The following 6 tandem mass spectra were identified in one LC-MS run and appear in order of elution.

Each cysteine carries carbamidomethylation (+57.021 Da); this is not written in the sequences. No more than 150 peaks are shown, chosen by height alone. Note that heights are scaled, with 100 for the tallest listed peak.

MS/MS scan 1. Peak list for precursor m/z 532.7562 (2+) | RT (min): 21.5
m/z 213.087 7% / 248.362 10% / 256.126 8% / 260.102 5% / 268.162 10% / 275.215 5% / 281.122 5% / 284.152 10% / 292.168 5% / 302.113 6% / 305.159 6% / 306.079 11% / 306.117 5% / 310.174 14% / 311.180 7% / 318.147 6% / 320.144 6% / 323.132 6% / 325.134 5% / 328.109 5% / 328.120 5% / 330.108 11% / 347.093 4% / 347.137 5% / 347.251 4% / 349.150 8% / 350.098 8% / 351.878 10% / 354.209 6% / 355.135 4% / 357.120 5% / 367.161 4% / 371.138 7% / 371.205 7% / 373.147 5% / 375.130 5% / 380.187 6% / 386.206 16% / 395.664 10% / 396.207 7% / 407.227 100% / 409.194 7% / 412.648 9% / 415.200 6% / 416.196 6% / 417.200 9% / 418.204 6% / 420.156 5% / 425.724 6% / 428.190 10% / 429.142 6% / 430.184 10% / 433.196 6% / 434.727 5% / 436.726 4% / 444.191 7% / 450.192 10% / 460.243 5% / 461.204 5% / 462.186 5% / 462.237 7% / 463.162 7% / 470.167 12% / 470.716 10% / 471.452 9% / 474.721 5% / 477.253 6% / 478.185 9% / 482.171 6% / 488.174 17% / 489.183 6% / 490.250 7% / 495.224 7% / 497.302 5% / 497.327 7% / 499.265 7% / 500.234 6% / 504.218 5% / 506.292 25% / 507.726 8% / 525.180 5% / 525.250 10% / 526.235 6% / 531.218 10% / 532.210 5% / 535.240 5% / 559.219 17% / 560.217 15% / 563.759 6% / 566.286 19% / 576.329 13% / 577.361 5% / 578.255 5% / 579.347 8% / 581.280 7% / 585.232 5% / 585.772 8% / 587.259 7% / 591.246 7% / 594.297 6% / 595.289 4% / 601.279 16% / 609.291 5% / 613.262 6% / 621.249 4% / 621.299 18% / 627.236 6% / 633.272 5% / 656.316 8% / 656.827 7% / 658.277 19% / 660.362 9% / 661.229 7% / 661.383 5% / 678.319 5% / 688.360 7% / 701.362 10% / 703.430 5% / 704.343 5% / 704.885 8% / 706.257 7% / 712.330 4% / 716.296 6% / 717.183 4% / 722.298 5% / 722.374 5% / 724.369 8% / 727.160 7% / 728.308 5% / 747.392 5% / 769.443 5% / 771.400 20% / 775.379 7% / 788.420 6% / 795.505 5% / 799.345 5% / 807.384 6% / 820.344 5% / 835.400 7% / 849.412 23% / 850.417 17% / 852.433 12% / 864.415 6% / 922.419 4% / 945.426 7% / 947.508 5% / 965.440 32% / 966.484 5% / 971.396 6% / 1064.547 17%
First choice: DPQM(ox)AVPYK (confidence 99%)
PTMs: oxidation on M4; Precursor error: -2.8 ppm; Precursor neutral mass: 1063.498 Da
Ions assigned:
b2 213.09
int(AVP) 268.16
y2 310.17
y2 13C 311.18
int(M(ox)AV) 318.15
b3-H2O 323.13
int(QM(ox)A) 347.14
y3 407.23
int(M(ox)AVP) 415.20
int(PQM(ox)A) 444.19
b4-H2O 470.17
b4 488.17
y4 506.29
a5 531.22
b5 559.22
b6 658.28
y6 724.37
y7-CH4SO 788.42
y7-NH3 835.40
y7 852.43

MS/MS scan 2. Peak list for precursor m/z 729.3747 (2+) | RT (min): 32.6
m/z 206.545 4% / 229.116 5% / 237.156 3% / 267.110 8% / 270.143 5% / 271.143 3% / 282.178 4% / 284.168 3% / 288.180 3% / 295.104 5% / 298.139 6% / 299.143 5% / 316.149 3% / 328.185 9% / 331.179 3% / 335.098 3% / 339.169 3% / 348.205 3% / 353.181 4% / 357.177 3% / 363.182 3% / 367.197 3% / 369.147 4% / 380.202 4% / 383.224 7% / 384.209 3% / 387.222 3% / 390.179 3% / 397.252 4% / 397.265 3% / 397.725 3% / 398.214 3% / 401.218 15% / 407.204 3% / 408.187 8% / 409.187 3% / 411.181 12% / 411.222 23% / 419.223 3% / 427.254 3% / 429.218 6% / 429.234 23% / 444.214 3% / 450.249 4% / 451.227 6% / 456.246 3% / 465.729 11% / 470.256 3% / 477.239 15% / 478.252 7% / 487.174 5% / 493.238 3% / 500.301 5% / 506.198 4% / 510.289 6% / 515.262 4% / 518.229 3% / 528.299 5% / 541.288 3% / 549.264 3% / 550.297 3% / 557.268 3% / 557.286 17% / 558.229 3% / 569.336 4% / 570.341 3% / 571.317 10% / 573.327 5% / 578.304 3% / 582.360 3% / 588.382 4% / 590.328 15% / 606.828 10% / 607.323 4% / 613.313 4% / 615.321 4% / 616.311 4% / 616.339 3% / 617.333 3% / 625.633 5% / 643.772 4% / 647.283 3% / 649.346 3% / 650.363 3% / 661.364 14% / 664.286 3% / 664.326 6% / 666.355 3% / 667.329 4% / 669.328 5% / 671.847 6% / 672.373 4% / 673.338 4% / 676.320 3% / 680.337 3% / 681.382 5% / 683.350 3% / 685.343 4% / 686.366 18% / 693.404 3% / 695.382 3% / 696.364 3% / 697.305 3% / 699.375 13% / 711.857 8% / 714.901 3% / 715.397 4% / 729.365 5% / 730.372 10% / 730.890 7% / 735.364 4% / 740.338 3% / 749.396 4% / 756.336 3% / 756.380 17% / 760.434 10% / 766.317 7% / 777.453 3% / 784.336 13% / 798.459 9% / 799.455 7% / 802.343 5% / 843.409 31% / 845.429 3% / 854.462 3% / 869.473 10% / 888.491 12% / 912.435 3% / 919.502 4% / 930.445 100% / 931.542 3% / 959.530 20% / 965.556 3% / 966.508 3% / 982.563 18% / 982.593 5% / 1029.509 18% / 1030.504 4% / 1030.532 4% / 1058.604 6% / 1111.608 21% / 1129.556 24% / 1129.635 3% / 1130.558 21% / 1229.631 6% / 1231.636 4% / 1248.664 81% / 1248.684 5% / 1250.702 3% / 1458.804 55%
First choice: IDVTVSSAQCLHK (confidence 99%)
PTMs: only the fixed ones; Precursor error: +0.3 ppm; Precursor neutral mass: 1456.735 Da
Ions assigned:
b2 229.12
y2 284.17
int(DVT-H2O) 298.14
int(DVT) 316.15
b3 328.19
int(VTVS) 387.22
y3 397.25
int(CLH) 411.18
b4-H2O 411.22
b4 429.23
y8++ 465.73
b5-H2O 510.29
y9++ 515.26
b5 528.30
y10-NH3++ 557.27
y4 557.29
y11++ 615.32
y12-NH3++ 664.33
y5 685.34
y6 756.38
y7 843.41
y8-H2O 912.44
y8 930.45
y9 1029.51
y9 13C 1030.50
y11 1229.63

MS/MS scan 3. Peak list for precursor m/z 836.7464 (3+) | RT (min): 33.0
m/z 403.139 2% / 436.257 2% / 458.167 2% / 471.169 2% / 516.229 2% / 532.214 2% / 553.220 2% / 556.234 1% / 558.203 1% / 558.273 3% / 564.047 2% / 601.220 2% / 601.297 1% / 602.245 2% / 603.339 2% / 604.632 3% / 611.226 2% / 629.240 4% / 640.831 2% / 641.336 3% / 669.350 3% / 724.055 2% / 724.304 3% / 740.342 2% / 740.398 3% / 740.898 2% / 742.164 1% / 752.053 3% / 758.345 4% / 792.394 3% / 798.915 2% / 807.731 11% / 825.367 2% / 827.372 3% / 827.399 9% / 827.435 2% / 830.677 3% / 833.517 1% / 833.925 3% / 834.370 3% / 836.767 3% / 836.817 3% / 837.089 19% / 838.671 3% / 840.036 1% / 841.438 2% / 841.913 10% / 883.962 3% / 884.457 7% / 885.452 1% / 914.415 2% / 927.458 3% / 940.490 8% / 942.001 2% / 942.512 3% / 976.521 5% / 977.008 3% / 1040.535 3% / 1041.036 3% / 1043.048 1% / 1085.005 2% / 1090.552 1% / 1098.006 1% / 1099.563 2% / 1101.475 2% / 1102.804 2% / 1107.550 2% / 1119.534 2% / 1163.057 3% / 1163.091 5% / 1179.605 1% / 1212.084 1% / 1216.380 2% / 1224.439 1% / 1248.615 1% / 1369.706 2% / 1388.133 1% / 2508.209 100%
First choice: SPEDEALTADAKPEKVPENTNPR (confidence 90%)
PTMs: none; Precursor error: +1.4 ppm; From protein: Antithrombin-III (serpinc1, A0A060WIC1); Location: 85-107; Precursor neutral mass: 2507.217 Da
Ions assigned:
b5 558.20
y5 601.30
b6-H2O 611.23
b6 629.24
y11++ 640.83
b7-H2O 724.30
y13++ 740.40
y13++ 13C 740.90
y22+++ 807.73
b8-H2O 825.37
y7 827.40
y16++ 883.96
b9 914.42
y17++ 940.49
y19++ 1040.54
y19++ 13C 1041.04
parent 2508.21

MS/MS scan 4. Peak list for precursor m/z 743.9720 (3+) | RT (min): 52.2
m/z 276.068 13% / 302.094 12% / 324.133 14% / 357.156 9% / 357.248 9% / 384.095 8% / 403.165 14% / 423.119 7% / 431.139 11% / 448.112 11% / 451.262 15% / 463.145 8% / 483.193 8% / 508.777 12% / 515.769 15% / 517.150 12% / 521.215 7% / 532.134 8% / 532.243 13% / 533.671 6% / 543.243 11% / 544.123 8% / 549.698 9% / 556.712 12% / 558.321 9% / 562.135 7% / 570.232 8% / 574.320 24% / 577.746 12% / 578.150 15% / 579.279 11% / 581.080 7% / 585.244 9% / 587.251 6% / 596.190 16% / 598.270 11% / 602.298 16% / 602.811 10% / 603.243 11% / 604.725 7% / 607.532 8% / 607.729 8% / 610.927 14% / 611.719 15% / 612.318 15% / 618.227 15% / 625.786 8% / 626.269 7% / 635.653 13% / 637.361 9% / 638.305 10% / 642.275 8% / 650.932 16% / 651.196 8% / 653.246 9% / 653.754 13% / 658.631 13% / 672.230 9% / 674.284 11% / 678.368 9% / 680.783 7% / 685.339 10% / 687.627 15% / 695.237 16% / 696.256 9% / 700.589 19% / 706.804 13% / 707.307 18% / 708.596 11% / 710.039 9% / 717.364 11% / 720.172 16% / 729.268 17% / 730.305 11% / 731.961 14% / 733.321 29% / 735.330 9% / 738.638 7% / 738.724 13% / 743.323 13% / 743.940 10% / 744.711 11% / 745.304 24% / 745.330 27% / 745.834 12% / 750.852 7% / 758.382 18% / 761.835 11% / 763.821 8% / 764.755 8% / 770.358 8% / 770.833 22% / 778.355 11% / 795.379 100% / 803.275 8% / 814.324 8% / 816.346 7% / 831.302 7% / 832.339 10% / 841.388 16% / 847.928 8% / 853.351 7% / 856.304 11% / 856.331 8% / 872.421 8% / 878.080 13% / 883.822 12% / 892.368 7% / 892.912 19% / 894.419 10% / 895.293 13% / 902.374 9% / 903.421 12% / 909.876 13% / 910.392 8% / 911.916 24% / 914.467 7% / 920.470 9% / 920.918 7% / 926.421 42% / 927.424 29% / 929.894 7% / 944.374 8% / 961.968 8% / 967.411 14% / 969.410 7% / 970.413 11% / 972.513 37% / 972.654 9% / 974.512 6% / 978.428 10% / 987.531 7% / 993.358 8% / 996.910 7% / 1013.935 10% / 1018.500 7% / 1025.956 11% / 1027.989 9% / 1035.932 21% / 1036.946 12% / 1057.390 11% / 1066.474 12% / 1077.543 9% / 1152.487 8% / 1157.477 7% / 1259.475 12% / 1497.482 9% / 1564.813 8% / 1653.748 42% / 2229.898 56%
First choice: CDDGELQYGEHMPICSYR (confidence 99%)
PTMs: only the fixed ones; Precursor error: +0.7 ppm; Precursor neutral mass: 2228.894 Da
Ions assigned:
b4 448.11
y8++ 532.24
y4 585.24
b6-H2O 672.23
y11++ 706.80
y11++ 13C 707.31
y12-H2O++ 761.84
y12++ 770.83
y6-NH3 778.36
y6 795.38
b14-H2O++ 814.32
y7 926.42
y7 13C 927.42
y16-NH3++ 969.41
y13 1653.75
parent 2229.90

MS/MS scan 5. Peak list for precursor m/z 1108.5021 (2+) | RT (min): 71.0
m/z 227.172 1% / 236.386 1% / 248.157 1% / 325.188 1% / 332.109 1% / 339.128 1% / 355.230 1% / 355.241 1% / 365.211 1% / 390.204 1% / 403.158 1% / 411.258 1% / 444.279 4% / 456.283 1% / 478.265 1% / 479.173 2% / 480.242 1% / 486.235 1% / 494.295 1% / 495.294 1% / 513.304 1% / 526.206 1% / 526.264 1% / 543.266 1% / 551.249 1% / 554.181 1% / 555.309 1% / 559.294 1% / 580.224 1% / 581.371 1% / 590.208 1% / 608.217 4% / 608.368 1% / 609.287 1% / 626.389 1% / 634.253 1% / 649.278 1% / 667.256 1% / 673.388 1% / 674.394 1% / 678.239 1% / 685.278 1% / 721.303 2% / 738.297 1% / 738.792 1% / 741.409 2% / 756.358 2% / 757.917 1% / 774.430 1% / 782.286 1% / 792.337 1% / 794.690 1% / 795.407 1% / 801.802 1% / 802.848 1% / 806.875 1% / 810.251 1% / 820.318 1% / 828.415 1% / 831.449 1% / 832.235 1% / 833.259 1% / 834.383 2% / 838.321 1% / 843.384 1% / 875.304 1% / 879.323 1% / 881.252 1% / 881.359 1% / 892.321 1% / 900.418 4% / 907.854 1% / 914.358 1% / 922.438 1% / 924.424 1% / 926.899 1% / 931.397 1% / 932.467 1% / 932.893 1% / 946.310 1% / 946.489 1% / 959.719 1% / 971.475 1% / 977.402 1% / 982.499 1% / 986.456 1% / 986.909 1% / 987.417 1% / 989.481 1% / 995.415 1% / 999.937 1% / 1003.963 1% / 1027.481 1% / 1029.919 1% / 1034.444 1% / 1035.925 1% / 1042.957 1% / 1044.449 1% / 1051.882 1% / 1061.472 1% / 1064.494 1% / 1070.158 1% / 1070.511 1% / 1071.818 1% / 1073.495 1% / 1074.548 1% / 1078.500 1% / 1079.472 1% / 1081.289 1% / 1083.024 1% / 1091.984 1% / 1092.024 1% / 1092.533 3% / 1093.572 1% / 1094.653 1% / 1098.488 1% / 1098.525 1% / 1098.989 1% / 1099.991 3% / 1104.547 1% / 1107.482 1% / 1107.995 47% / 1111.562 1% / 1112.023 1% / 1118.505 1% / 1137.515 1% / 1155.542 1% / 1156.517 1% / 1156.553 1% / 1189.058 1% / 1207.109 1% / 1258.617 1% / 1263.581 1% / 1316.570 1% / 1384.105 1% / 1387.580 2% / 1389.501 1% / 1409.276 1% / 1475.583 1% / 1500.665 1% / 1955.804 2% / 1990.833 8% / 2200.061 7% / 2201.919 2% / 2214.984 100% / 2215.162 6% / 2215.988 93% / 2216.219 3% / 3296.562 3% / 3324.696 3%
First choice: LIQTGLDCCGPTGSFEDFAK (confidence 90%)
PTMs: only the fixed ones; Precursor error: -1.3 ppm; Precursor neutral mass: 2214.990 Da
Ions assigned:
b2 227.17
b3 355.23
y3 365.21
b4 456.28
y4 480.24
b5 513.30
b6-H2O 608.37
y5 609.29
b6 626.39
y12-H2O++ 649.28
y13++ 738.30
y13++ 13C 738.79
b7 741.41
y6 756.36
y7 843.38
y8 900.42
y17++ 931.40
y18-NH3++ 986.91
y18-NH3++ 13C 987.42
y18++ 995.42
y19-H2O++ 1042.96
b9-NH3 1044.45
b9 1061.47
y10 1098.53
parent-NH3++ 1099.99
b10 1118.51
y11-H2O 1137.52
y11 1155.54
y11 13C 1156.55
b12 1316.57
y13 1475.58
parent 2215.99

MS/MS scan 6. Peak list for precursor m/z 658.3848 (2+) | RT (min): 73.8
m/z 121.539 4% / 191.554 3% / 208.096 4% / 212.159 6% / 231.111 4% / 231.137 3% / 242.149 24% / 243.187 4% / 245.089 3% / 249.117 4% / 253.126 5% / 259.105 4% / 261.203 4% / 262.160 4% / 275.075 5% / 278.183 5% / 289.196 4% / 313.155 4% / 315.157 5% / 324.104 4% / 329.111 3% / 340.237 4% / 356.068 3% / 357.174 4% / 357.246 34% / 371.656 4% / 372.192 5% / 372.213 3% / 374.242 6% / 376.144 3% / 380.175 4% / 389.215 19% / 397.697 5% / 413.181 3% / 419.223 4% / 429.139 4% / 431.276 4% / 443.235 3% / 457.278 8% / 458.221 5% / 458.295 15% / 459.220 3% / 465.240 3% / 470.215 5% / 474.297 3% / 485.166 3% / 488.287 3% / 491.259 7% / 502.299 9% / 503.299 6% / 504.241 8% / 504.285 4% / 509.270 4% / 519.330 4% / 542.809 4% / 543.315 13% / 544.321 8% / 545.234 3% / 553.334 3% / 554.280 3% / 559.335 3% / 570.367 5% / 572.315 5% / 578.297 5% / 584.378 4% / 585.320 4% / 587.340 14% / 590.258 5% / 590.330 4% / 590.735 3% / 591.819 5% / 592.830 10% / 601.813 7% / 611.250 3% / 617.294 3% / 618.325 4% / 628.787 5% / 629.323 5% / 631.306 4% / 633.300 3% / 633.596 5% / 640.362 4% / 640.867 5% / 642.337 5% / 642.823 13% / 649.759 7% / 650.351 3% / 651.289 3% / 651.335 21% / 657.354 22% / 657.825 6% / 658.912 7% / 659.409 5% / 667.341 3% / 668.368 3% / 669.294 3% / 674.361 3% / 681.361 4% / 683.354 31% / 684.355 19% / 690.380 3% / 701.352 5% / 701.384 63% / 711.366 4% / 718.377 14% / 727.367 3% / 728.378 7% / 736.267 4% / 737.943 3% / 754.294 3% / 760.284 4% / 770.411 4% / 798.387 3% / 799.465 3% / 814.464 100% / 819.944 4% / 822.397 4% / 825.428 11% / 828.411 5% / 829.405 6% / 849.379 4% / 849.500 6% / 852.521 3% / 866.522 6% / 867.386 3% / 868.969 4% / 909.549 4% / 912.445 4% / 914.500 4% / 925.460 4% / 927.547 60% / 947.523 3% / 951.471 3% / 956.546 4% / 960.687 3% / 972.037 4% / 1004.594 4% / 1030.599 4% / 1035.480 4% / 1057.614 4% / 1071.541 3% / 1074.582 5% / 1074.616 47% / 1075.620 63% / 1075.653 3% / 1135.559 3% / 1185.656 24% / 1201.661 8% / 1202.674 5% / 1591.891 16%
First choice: LQFLLNETPLK (confidence 99%)
PTMs: none; Precursor error: +0.2 ppm; Precursor neutral mass: 1314.755 Da
Ions assigned:
b2 242.15
int(LNE) 357.17
y3 357.25
b3-NH3 372.19
int(FLL) 374.24
b3 389.22
int(LNET) 458.22
y4 458.30
int(LNET) 13C 459.22
int(FLLN) 488.29
b4 502.30
b4 13C 503.30
y5 587.34
y10-H2O++ 592.83
y6 701.38
y7 814.46
y8 927.55
y9 1074.62
y10-NH3 1185.66

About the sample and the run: Protease for the digest: trypsin. Instrument = timsTOF Pro.